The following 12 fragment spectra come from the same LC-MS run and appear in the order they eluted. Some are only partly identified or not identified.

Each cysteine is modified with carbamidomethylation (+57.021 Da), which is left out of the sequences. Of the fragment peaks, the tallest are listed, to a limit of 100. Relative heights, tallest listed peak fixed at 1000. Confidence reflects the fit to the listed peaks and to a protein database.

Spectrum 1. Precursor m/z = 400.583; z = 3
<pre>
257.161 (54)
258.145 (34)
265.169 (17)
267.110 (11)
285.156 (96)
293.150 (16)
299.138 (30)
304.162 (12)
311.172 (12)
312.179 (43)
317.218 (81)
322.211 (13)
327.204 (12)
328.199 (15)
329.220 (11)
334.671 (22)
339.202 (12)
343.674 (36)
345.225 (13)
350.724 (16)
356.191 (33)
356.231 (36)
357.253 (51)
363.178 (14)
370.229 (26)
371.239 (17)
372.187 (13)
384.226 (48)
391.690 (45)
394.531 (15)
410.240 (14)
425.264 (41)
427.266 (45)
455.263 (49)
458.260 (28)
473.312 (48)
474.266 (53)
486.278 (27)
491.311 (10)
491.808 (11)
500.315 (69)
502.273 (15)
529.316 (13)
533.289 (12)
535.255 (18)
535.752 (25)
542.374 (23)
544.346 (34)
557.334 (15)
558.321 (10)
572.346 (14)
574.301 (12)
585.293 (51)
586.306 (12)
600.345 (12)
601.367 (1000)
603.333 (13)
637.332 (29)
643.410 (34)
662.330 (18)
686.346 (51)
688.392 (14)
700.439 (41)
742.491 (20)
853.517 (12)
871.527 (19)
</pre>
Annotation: y3 +PIK 357.25, y5 +GK 542.37, y6 +T 643.41, y6++ 322.21, y7 +V 742.49, y8 +E 871.53, y9++ +K 500.32, b3 +SIK 329.22, b4 +E 458.26, b5 +V 557.33, y8-H2O 853.52, y8-H2O++ 427.27, y9-H2O++ 491.31, y9-NH3++ 491.81
What it could be: {"SIKEVTGKPIK": "probable, 85%", "something else": "unlikely, 15%"}
Modified residues: none
Theoretical neutral mass: 1198.7285 Da
Explained intensity: 13%
From protein: Signal recognition particle protein (ffh, A0AAE6G2Y4)
Stretches of unproven order: S1-I2, G7-K8, P9-K11

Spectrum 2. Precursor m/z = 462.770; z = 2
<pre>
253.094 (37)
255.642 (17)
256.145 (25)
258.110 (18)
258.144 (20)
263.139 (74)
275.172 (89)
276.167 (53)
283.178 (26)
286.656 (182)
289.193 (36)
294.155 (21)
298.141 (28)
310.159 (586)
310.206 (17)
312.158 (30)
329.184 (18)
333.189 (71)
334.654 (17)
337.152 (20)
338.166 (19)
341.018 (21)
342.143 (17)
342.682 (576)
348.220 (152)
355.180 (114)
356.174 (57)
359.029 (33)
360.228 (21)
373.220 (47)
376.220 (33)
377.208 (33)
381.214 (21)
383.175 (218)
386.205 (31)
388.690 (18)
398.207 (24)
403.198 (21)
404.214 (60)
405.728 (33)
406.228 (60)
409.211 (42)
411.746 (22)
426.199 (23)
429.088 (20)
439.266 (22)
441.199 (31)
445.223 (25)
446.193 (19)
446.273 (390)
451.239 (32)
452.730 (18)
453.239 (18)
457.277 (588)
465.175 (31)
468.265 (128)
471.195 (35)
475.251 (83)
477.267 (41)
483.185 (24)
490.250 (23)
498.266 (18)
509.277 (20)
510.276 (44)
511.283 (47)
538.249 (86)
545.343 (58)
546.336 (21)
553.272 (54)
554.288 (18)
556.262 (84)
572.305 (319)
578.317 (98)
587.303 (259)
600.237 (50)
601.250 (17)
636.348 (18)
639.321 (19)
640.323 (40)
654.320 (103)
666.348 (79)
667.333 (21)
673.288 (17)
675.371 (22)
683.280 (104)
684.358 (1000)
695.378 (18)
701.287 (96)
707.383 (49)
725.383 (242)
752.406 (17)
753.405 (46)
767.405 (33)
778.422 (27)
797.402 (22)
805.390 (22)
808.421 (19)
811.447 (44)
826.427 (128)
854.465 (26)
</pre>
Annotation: y4 360.23, y5 +P 457.28, y6 +K[Biotin] 811.45, y6++ 406.23, b2 +LK[Biotin] 468.27, b4 +PA 636.35, b5 +A 707.38, b6 +A 778.42, b2-NH3 451.24
What it could be: {"LK[Biotin]PAAAK": "possible, 40%", "something else": "possible, 60%"}

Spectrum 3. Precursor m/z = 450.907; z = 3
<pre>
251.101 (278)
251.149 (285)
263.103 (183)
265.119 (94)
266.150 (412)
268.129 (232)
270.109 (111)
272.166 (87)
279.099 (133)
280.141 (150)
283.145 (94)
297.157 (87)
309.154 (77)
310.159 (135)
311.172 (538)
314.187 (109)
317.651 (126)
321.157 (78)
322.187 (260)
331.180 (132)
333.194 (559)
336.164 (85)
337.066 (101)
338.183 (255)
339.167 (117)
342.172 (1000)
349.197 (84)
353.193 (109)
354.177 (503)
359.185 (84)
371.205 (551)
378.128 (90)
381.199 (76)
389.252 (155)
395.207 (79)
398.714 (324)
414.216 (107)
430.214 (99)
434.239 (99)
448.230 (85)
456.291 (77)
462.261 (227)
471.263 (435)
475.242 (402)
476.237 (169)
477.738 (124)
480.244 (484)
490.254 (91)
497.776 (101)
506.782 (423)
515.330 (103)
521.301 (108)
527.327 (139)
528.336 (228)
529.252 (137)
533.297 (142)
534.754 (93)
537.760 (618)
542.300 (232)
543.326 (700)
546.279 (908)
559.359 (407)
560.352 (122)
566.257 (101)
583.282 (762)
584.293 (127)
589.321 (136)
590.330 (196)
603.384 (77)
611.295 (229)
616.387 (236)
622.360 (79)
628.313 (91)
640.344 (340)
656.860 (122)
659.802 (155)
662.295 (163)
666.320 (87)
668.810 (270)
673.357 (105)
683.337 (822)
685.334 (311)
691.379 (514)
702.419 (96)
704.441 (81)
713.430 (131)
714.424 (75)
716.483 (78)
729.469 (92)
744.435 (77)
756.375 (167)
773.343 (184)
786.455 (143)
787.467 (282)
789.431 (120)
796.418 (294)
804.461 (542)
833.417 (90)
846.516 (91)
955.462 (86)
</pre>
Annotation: no ion series assigned
What it could be: no confident match

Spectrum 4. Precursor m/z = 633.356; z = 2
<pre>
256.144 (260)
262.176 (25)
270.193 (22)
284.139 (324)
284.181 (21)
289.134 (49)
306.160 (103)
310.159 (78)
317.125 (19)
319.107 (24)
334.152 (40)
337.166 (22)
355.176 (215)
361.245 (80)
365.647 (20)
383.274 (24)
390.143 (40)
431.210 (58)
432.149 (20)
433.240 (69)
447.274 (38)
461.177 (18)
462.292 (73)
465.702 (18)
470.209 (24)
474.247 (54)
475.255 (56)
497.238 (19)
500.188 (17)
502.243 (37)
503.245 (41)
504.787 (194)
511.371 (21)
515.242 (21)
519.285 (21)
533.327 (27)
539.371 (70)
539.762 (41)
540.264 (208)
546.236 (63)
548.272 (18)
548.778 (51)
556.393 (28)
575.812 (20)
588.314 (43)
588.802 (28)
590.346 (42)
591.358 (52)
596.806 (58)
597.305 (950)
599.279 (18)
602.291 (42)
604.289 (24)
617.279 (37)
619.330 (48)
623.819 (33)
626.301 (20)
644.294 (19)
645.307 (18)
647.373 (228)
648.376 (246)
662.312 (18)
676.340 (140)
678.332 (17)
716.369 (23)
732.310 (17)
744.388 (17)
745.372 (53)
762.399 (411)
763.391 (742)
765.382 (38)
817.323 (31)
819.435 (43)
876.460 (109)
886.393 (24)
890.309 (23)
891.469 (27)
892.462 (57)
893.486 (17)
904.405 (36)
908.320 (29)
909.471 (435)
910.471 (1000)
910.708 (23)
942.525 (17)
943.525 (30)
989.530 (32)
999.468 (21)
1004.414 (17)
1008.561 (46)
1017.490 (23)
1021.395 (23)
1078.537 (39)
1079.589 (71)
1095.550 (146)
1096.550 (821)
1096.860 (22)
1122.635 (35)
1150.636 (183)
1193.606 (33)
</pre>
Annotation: b2 +RL 270.19, b3 +L 383.27, b5 +GV 539.37, b6++ +K[Biotin] 447.27, b7 +D 1008.56, b7++ 504.79, b8 +A 1079.59, b9 +A 1150.64, y5-H2O++ 355.18, a5 511.37
What it could be: {"RLLGVK[Biotin]DAAP": "possible, 40%", "something else": "possible, 60%"}

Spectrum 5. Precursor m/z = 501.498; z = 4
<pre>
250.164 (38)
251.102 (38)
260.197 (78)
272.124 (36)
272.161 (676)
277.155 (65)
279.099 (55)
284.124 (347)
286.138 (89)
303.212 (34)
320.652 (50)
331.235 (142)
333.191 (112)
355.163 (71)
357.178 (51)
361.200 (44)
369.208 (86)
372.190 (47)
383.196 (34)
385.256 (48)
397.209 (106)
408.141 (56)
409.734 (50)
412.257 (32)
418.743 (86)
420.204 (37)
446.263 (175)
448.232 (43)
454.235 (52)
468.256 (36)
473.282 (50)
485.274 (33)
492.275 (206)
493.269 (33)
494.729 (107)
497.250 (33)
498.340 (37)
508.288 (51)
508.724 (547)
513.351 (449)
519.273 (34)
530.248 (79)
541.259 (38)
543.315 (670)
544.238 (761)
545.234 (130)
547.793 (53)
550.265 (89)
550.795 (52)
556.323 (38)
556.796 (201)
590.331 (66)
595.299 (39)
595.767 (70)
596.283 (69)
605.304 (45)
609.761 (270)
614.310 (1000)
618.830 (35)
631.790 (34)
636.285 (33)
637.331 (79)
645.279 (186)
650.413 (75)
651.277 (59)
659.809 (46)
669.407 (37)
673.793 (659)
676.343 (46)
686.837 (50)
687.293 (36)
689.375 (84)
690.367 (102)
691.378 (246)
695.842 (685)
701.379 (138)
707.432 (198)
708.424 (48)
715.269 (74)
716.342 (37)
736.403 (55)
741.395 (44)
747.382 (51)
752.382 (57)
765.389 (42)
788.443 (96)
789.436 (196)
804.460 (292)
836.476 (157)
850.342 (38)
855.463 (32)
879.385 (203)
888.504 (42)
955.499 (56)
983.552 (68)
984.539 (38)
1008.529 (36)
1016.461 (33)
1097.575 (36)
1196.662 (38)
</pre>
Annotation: y2 +LK 260.20, y3 +A 331.24, y4 +D 446.26, y5 +P 543.32, y5++ 272.16, y13++ 676.34, b5 651.28, b7 +VE 879.39, b8 +H 1016.46, b8++ 508.72, b9++ +A 544.24, b10++ +M 609.76, b11++ +A 645.28, b12++ +G 673.79, b11-H2O++ 636.29, PDA internal 284.12, GLPD internal 383.20, LPDA internal 397.21
What it could be: {"YRSEDVEHAMAGLPDALK via the M+1 peak": "confident, 99%"}
Modified residues: none
Theoretical neutral mass: 2000.9626 Da
Explained intensity: 40%
From protein: Serine/threonine protein kinase (MXAN_4479, Q1D3X5)
Stretches of unproven order: Y1-D5, V6-E7, L17-K18

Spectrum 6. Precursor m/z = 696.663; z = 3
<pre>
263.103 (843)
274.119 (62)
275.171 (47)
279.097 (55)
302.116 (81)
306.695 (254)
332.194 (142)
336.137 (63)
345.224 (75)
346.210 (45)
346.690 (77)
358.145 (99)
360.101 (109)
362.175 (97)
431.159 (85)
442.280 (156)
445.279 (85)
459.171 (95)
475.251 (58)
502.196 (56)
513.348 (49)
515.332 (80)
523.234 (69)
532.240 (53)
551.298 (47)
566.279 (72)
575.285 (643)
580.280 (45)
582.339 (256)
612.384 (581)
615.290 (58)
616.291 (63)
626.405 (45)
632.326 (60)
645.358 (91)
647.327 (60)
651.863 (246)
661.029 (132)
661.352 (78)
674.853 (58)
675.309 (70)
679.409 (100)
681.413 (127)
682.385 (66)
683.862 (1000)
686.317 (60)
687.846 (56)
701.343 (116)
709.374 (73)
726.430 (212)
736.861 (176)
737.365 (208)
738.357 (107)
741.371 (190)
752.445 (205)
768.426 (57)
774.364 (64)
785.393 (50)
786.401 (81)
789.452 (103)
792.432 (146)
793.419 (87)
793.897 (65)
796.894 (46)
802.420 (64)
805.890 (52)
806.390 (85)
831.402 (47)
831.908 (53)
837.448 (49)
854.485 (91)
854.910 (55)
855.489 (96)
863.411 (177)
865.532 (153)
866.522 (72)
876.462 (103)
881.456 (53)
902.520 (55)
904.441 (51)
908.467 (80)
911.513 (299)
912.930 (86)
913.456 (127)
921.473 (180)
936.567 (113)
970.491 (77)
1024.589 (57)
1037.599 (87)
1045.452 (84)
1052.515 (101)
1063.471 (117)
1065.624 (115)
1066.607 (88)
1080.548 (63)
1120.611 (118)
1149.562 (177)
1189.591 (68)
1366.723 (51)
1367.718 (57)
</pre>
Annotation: y3 +NAK 332.19, y4 +I 445.28, y5 +H 582.34, y6 +V 681.41, y7 +A 752.45, y8 +L 865.53, y9 +A 936.57, y10 +E 1065.62, y13 +PGM[Oxidation] 1366.72, y13++ 683.86, y14++ +D 741.37, y15++ +E 805.89, y16++ +D 863.41, b2 +DF 263.10, b3 +V 362.18, y13-CH4SO++ 651.86, y13-H2O++ 674.85, y14-CH4SO++ 709.37, y15-H2O++ 796.89, y16-NH3++ 854.91, y17-NH3++ 904.44, PGM[Oxidation] internal 302.12, PGM[Oxidation]E internal 431.16, VDED internal 459.17, PGM[Oxidation]EA internal 502.20, y15++ 13C 806.39, y13 13C 1367.72
What it could be: {"DFVDEDPGM[Oxidation]EALAVHINAK via the M+1 peak": "likely, 75%", "DFVDEDP[Oxidation]GMEALAVHINAK via the M+1 peak": "unlikely, 25%"}
From protein: exoribonuclease II (MXAN_0024, Q1DGB6)

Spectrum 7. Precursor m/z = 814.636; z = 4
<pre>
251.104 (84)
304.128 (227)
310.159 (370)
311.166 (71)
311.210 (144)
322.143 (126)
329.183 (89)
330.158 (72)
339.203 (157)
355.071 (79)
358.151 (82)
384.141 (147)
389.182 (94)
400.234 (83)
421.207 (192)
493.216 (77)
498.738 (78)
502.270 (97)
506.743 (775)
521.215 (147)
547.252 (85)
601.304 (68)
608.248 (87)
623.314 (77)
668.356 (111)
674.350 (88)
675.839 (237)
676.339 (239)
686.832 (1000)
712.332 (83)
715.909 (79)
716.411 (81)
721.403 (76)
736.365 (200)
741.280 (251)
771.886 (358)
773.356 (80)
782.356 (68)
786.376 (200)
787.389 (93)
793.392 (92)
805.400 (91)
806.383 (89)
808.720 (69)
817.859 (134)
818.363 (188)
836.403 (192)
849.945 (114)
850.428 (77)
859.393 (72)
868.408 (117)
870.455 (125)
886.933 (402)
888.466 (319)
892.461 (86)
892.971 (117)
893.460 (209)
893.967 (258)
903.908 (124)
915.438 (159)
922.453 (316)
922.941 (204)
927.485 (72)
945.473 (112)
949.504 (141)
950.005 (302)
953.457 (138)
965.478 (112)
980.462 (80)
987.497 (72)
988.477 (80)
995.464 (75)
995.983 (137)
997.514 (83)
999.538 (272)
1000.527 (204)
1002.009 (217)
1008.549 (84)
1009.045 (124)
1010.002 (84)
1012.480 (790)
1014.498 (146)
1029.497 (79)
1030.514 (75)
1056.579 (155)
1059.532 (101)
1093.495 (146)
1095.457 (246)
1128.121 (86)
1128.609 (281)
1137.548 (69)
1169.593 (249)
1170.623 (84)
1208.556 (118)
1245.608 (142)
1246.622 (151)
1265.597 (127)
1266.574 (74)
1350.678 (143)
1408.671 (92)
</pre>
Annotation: no ion series assigned
What it could be: unknown

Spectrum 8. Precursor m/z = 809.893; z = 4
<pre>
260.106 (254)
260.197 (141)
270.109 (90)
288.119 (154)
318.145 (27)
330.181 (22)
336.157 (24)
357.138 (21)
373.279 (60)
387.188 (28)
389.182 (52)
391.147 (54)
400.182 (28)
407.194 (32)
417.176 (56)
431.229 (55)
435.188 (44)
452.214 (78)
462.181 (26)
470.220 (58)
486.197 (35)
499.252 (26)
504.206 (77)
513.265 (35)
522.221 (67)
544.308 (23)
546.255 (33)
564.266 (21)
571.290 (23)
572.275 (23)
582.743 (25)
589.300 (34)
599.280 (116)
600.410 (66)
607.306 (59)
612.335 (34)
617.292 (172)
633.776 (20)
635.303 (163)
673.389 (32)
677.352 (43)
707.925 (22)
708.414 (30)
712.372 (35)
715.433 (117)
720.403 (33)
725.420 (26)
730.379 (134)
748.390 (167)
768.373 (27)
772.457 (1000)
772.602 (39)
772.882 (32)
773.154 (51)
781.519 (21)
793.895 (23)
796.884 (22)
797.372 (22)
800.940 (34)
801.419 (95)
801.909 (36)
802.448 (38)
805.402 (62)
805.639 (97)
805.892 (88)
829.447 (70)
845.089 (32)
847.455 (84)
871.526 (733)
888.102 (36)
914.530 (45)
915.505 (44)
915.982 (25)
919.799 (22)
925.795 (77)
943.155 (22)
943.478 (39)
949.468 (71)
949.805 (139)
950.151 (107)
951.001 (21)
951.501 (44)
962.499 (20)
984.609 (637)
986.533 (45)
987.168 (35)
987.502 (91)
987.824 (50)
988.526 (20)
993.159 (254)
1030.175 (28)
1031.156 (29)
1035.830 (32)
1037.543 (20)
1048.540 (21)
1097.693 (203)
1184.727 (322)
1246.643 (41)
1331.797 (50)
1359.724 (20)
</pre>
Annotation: y6 673.39, y8 +IQ 914.53, y17++ 951.00, y18++ +A 986.53, y23+++ 845.09, y24+++ +E 888.10, y25+++ +L 925.80, y26+++ +A 949.47, y27+++ +M 993.16, y28+++ +Q 1035.83, b2 +MQ 260.11, b3 +M 391.15, b4 +A 462.18, b10++ 582.74, prec-H2O++++ 805.40, prec-NH3++++ 805.64, prec-NH3++++ 13C 805.89, y26+++ 13C 949.81, y17++ 13C 951.50
What it could be: {"MQMALESVDHTAASIEEEAEKIQANELVK with a sodium ion in place of a proton (+21.982 Da) (unlocalised)": "possible, 40%", "something else": "possible, 60%"}

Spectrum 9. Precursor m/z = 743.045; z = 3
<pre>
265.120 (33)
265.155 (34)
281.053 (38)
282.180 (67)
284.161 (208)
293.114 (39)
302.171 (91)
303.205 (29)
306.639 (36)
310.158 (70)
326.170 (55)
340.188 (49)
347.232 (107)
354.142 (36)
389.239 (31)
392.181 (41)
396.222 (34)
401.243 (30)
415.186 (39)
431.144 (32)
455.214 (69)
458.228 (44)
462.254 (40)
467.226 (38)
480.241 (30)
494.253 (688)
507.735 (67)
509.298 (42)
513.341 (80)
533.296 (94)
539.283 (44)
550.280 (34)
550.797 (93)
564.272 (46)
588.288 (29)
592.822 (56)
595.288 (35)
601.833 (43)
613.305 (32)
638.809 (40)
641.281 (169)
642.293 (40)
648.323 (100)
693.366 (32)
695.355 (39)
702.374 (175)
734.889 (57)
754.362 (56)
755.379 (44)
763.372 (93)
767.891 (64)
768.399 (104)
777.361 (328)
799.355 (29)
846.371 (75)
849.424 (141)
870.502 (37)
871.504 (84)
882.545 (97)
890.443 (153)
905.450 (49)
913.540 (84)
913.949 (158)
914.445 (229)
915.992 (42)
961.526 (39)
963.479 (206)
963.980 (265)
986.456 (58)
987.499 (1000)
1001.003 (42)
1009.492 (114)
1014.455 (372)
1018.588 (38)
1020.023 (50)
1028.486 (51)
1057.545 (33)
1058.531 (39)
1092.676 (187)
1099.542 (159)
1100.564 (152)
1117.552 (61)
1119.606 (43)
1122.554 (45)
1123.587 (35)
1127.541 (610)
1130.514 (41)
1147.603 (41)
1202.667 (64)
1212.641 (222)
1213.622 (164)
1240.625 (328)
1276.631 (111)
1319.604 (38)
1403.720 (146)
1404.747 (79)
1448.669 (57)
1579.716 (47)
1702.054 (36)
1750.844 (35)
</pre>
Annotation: no ion series assigned
What it could be: no confident match

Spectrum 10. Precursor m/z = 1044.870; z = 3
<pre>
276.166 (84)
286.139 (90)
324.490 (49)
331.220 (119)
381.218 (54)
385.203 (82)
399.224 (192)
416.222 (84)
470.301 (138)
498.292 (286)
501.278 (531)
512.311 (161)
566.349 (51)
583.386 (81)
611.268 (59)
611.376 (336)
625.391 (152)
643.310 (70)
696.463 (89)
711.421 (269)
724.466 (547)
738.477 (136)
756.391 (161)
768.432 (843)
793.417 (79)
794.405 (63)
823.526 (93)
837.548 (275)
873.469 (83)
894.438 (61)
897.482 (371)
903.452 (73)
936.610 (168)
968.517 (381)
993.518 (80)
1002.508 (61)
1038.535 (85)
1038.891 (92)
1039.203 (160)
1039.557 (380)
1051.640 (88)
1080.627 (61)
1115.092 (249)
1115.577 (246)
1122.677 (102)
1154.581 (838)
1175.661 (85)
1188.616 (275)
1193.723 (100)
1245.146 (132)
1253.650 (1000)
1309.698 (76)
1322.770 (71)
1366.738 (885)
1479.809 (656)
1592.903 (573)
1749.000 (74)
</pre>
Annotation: y2 +RR 331.22, y7++ 416.22, y15++ 793.42, y19++ 993.52, y22++ +GSV 1115.09, y23++ +F 1188.62, y24++ +L 1245.15, y26++ +DK 1366.74, b6 643.31, b7 +L 756.39, b8 +F 903.45, prec-H2O+++ 1038.54
What it could be: {"VGDQDKLFGSVTALDIAEAVAAEGQSIDRR via the M+1 peak": "probable, 90%"}
Modified residues: none
Theoretical neutral mass: 3130.5895 Da
Explained intensity: 18%
From protein: Large ribosomal subunit protein bL9 (rplI, Q1D289)
Stretches of unproven order: V1-Q4, D5-K6, G9-V11, T12-D15, I16-E23, G24-D28

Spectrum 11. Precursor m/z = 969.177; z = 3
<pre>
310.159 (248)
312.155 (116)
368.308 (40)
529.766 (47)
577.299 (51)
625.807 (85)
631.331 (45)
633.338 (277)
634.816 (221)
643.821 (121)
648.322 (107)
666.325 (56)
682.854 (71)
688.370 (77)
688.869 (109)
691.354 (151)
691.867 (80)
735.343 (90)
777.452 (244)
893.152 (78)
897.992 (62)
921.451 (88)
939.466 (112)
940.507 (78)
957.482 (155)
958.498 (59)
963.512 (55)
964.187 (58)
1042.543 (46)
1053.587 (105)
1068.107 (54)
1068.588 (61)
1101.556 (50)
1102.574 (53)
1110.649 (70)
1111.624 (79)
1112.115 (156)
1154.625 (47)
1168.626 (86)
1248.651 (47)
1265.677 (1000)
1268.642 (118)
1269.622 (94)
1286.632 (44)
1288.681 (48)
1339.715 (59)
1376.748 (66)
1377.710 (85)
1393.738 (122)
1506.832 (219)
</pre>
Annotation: y6 777.45, y7 +Y 940.51, y8 +L 1053.59, y9 +D 1168.63, y10 +P 1265.68, y10++ 633.34, y11 +Q 1393.74, y12 +L 1506.83, y18++ 1068.11, y20++ +K[Biotin]S 1288.68, b7 957.48, b10 +LDT 1286.63, b10++ 643.82, y10-NH3 1248.65, y11-H2O++ 688.37, y11-NH3++ 688.87, b3-H2O 312.16, b4-H2O 666.33, b7-H2O 939.47, b10-H2O 1268.64, b10-NH3 1269.62, b10-H2O++ 634.82, b11-H2O++ 691.35, prec-NH3+++ 963.51
What it could be: {"EVTK[Biotin]SSVLDTILQPDLYPELYKK": "probable, 85%", "something else": "unlikely, 15%"}
Modified residues: biotinylation on K4
Theoretical neutral mass: 2904.5194 Da
Explained intensity: 65%
From protein: Myo-inositol-1-phosphate synthase (MXAN_0452, Q1DF51)
Stretches of unproven order: E1-T3, K4-S5, S6-V7, L8-T10, P18-K23

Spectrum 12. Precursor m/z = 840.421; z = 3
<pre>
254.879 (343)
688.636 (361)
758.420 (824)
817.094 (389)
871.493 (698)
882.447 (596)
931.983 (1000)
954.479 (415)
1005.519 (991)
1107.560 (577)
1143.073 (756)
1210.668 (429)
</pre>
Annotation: y6 758.42, y7 +I 871.49, y10 +PEL 1210.67, y15++ 882.45, y16++ +V 931.98, y17++ +F 1005.52, y19++ +GF 1107.56, y20++ +A 1143.07
What it could be: {"SFAGFFVSSIEDPELILEQNVR with a sodium ion in place of a proton (+21.982 Da) (unlocalised)": "possible, 40%", "something else": "possible, 60%"}

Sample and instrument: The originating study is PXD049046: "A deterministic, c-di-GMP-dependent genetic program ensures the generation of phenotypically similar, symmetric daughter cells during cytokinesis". The sample analysed here came from Myxococcus xanthus. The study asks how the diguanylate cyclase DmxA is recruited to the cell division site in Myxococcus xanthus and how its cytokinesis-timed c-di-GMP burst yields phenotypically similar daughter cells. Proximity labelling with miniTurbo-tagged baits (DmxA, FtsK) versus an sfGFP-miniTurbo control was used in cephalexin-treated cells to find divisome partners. The sample: material: cells; treatment: biotin 100 µM and cephalexin 35 µg/ml; time: 4 h; medium: 1% CTT liquid medium; extract: streptavidin enrichment of biotinylated proteins, on-bead tryptic digest. Enzymatic digestion was performed using trypsin. Spectra were recorded on Orbitrap Exploris 480 using HCD fragmentation.